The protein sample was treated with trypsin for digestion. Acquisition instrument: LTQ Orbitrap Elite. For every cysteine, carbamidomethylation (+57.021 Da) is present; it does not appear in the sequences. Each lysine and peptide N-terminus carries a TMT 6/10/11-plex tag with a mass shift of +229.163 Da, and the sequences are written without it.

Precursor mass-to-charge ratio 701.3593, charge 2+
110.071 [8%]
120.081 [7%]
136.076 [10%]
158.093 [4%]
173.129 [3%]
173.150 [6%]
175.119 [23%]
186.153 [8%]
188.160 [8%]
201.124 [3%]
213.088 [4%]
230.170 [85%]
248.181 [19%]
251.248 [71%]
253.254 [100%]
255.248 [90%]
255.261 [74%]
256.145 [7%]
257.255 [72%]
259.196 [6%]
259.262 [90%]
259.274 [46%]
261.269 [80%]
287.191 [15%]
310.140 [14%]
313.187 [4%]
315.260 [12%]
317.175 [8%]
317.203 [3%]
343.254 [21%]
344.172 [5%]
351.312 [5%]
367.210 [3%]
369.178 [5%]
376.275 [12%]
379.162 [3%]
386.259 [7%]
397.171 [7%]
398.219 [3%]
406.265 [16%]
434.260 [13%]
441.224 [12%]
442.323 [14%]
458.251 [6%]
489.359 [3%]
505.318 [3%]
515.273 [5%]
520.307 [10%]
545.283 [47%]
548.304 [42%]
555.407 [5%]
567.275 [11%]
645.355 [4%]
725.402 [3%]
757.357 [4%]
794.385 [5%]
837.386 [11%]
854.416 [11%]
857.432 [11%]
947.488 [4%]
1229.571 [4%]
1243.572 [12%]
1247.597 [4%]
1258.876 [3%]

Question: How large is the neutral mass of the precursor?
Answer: Subtract 1.00728 from the m/z and multiply the result by 2: 1400.704 Da.

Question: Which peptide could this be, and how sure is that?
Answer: GFNPPDSPWR (secure, 99%)

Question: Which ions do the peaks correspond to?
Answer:
120.081 immonium F
158.093 y1-NH3
175.119 y1
230.170 intact tag
259.196 a1
287.191 b1
310.140 PPD internal
344.172 y2-NH3
397.171 PPDS internal
406.265 a2
434.260 b2
441.224 y3-NH3
458.251 y3
520.307 a3
545.283 y4
548.304 b3
645.355 b4
757.357 y6
837.386 y7-NH3
854.416 y7
857.432 b6

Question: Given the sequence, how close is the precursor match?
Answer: That is an error of 0.0 ppm, since the calculated m/z is 701.3593.

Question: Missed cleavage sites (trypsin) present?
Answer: Missed sites: 0.

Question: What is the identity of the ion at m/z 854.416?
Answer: m/z 854.416 is identified as y7, representing the last 7 residues (PPDSPWR), charge 1+.

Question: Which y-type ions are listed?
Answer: y1, y3, y4, y6 and y7.